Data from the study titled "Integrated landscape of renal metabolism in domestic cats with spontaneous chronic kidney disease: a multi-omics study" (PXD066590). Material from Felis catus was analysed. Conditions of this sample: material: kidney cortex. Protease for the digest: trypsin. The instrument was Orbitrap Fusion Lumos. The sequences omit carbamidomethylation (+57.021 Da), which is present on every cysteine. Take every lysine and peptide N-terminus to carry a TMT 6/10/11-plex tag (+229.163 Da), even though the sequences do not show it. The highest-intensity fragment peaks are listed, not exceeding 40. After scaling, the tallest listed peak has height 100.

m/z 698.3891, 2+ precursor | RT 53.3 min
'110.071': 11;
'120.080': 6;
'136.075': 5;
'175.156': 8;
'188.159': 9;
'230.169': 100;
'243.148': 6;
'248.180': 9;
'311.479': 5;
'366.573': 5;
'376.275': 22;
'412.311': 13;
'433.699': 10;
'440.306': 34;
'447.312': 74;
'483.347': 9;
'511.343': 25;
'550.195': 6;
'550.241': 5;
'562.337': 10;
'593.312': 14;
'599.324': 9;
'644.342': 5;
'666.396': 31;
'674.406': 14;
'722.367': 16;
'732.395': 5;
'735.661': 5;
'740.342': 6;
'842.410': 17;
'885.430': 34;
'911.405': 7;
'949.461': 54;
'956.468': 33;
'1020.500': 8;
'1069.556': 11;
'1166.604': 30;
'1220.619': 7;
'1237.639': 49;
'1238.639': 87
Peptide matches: {"PLAYCDAK": 0.90}
PTMs: only the fixed ones
Molecular formula: C57[13C]8H104N12[15N]2O17S
Calculated monoisotopic mass: 1394.7634 Da
Share of listed intensity explained: 57%
Measured neutral mass: 1394.764 Da
Peak labels:
376.28  y1+
447.31  y2+
562.34  y3+
722.37  y4+
885.43  y5+
956.47  y6+
1069.56  y7+
440.31  b2+
511.34  b3+
674.41  b4+
949.46  b6+
1020.50  b7+
412.31  a2+
483.35  a3+
136.08  imm. Y
230.17  whole tag